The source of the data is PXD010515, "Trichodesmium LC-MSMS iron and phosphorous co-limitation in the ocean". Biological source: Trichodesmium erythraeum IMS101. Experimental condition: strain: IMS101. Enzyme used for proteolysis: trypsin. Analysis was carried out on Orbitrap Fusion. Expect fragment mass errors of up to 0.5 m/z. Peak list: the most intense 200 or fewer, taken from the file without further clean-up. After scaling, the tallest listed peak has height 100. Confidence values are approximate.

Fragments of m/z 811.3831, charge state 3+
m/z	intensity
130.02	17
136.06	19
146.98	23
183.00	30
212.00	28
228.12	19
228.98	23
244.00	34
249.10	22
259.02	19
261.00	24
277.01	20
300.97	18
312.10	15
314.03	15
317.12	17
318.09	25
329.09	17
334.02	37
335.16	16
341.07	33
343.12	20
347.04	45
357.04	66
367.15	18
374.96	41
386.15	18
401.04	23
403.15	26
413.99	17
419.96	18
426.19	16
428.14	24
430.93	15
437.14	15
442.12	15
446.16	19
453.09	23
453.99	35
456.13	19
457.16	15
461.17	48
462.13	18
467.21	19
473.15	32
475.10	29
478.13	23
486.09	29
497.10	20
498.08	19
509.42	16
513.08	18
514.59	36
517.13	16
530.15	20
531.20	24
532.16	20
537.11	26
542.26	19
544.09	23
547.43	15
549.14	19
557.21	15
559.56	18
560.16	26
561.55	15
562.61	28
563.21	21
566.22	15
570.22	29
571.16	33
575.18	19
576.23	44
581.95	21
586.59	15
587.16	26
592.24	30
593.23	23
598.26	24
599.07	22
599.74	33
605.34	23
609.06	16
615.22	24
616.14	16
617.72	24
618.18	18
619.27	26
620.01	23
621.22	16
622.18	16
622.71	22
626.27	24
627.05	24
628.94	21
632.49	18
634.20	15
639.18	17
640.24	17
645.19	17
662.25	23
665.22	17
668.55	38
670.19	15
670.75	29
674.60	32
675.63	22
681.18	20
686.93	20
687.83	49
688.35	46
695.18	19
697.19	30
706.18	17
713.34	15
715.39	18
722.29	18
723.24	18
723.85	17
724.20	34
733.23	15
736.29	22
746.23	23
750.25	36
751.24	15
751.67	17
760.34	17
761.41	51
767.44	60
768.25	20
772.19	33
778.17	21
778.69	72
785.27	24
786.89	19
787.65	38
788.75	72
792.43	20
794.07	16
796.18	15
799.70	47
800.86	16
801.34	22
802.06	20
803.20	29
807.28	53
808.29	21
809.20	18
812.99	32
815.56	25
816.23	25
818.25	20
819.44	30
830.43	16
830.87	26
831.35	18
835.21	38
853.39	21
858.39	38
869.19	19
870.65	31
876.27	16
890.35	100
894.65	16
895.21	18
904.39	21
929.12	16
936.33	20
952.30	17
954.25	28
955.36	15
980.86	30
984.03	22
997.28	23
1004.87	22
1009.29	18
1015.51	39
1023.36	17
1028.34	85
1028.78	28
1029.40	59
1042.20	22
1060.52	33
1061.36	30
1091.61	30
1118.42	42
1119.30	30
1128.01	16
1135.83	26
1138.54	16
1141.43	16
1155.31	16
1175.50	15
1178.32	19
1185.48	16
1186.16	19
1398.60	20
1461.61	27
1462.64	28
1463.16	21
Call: LDQVPGGYVGSGFSNFGSSN[Deamidated]GASVK (fair, 80%)
Measured neutral mass: 2431.127 Da
Fragment annotation:
130.02 y1-NH3
136.06 Imm-Y
146.98 y1
228.12 y2-H2O
228.98 b2
329.09 a3
357.04 b3
386.15 y4-H2O
456.13 b4
461.17 y5
462.13 y5 13C
576.23 y6
592.24 b6-H2O
645.19 y7-H2O
724.20 y15^2+
733.23 y8-NH3
750.25 y8
751.24 y8 13C
807.28 y9
808.29 y9 13C
936.33 y10-H2O